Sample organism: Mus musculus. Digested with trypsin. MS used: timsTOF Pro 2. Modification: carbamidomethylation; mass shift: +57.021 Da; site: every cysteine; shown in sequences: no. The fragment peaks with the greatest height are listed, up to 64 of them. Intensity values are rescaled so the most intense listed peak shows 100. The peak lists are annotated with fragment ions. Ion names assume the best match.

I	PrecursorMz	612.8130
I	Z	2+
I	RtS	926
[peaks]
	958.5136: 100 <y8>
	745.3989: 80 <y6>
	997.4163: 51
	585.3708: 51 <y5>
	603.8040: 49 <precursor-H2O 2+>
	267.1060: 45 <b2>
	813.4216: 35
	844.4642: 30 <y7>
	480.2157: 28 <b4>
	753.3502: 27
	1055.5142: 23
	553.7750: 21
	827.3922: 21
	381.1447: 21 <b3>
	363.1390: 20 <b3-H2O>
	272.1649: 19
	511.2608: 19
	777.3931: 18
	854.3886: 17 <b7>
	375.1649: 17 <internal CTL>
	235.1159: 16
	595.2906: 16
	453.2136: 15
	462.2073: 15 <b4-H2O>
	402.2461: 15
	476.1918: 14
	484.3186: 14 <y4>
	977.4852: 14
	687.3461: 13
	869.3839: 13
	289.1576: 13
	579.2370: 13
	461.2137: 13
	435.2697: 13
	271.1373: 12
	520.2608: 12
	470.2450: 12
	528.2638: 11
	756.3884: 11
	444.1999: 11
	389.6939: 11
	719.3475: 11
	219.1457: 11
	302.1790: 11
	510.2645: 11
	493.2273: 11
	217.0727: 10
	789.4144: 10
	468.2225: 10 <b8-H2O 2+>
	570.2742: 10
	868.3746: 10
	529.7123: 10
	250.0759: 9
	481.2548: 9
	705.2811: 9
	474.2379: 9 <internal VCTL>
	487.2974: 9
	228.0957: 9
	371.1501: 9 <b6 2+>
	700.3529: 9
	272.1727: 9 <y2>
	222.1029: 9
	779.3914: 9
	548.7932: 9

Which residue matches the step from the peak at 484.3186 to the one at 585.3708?
For a gap of 101.0522, the match is threonine (T), with residue mass 101.0477.

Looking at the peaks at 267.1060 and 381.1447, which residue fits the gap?
The gap amounts to 114.0387; the matching residue is asparagine (N) at residue mass 114.0429.

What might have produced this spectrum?
EHNVCTLVPR
Assignment confidence: 99%
Lower-ranked matches: n/a